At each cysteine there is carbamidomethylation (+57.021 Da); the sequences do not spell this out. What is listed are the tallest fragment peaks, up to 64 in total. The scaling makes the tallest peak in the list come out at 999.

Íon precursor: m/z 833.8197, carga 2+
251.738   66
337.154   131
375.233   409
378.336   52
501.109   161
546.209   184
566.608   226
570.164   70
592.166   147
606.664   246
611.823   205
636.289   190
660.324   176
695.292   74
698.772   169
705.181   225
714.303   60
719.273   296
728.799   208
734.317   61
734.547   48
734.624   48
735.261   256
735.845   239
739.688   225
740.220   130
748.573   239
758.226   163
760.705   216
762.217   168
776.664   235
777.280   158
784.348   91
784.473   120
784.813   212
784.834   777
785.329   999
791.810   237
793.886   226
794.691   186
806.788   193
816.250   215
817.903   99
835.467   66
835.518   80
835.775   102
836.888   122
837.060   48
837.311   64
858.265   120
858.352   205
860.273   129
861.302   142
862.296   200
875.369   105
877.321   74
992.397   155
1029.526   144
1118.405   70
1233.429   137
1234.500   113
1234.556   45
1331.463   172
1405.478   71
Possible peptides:
- AQHPDY[+79.9663]S[+79.9663]FGELSR | likely
- AQHPDY[+79.9663]SFGELS[+79.9663]R | unlikely
Annotation (first sequence): 375.233 y3, 875.369 y7, 1118.405 y8, 1233.429 y9, 1405.478 b11, 858.352 y7-NH3, 861.302 b7-H3PO4, 784.834 parent-H3PO4++, 785.329 parent-H3PO4++ 13C

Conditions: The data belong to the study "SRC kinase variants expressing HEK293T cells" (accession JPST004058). The sample derives from Homo sapiens. Conditions of this sample: strain: HEK293T; material: cell lysate; extract: TiO2 phosphopeptide enrichment. The protease used was trypsin.